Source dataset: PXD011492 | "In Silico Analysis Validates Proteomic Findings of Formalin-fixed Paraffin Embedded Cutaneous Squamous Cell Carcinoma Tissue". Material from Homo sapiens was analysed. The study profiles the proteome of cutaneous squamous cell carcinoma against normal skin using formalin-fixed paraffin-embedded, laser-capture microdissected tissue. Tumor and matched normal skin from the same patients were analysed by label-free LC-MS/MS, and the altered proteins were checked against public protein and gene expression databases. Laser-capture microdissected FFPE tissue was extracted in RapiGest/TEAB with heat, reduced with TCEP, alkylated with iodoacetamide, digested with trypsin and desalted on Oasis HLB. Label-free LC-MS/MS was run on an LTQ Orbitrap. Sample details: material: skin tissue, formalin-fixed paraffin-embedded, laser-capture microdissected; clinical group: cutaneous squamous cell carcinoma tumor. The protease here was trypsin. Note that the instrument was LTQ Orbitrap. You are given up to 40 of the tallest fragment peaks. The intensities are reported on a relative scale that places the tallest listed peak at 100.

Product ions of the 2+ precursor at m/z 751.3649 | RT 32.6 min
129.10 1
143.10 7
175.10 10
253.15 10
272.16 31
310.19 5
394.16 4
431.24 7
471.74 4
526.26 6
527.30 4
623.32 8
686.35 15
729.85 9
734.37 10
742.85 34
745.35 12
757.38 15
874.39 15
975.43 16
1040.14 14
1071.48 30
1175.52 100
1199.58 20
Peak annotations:
ion	m/z
y3	431.24
y6	745.35
y7	874.39
y10	1175.52
b4	527.30
b6	757.38
b8++	471.74
b10	1199.58
b2-NH3	310.19
prec-NH3++	742.85
Potential peptides:
* (cam)-LRAETEQGEQQR	0.75